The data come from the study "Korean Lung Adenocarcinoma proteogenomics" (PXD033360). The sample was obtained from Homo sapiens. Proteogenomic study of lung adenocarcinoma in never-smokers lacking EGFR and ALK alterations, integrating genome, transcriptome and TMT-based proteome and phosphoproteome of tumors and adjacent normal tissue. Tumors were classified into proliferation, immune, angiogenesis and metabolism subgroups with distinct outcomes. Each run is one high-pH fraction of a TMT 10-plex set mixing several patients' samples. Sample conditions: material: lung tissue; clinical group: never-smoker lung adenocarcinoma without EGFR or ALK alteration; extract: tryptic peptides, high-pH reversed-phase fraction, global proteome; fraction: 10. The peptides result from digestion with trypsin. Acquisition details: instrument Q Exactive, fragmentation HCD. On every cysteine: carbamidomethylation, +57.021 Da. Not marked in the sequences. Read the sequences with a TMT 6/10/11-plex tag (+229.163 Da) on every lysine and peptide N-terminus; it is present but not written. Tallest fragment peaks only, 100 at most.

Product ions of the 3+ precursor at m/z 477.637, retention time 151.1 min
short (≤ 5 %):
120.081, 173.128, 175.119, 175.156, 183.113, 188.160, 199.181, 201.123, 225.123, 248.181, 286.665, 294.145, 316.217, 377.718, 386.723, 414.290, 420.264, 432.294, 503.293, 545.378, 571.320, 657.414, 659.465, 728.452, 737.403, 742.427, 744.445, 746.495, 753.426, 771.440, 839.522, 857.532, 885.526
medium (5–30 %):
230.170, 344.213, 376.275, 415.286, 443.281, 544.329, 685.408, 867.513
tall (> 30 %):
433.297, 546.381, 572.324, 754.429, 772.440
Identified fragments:
376.275,y1 +K
433.297,y2 +G
546.381,y3 +L
659.465,y4 +L
746.495,y5 +S
344.213,b1 +N
443.281,b2 +V
572.324,b3 +E
685.408,b4 +L
772.440,b5 +S
885.526,b6 +L
754.429,b5-H2O
867.513,b6-H2O
316.217,a1
415.286,a2
544.329,a3
657.414,a4
744.445,a5
857.532,a6
173.128,internal LS-CO
183.113,internal LS-H2O
201.123,internal LS
230.170,intact tag
Best candidate: NVELSLLGK
Confidence in the match: 99%
Modified residues: only the fixed ones
Chemical formula: C59[13C]8H117N13[15N]2O18
Share of listed intensity explained: 92%
Backbone bonds with an ion: 8 of 8
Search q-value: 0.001
Protein match: Large ribosomal subunit protein uL6 (RPL9, P32969)
Peptide ends: one end was not made by the enzyme